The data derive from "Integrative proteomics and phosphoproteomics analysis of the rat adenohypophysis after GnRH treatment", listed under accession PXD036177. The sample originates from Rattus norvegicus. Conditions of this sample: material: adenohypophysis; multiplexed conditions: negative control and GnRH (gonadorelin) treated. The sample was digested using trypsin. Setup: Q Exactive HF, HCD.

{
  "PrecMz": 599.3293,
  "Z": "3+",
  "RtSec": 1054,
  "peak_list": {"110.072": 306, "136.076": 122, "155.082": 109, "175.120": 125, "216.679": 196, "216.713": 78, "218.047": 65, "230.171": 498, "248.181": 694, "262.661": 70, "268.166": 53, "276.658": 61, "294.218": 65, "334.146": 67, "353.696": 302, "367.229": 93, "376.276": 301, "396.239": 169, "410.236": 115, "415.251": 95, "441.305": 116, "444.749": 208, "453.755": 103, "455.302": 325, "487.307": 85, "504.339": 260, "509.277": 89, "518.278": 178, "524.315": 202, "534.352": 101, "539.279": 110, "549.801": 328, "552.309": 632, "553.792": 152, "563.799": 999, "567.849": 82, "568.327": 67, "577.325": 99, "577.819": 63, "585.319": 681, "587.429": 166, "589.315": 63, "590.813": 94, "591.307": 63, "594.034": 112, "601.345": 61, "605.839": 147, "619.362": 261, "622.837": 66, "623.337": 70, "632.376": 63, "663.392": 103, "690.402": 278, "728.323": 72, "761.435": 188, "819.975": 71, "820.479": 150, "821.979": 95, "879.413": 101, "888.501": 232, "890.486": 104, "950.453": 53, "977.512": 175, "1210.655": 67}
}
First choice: [+229.1629]-QGHPGLSEAADQK[+229.1629] (99%)
Formula: C71[13C]8H128N20[15N]2O25
Error: +1.7 ppm
Explained peaks: 376.276 -> y1 | 504.339 -> y2 | 619.362 -> y3 | 690.402 -> y4 | 761.435 -> y5 | 890.486 -> y6 | 977.512 -> y7 | 622.837 -> y10++ | 415.251 -> b2 | 552.309 -> b3 | 276.658 -> b3++ | 353.696 -> b5++ | 410.236 -> b6++ | 453.755 -> b7++ | 518.278 -> b8++ | 553.792 -> b9++ | 589.315 -> b10++ | 487.307 -> y2-NH3 | 601.345 -> y3-H2O | 888.501 -> b7-H2O | 444.749 -> b7-H2O++ | 509.277 -> b8-H2O++ | 524.315 -> a3 | 268.166 -> internal PGL | 110.072 -> imm(H) | 230.171 -> intact tag | 623.337 -> y10++ 13C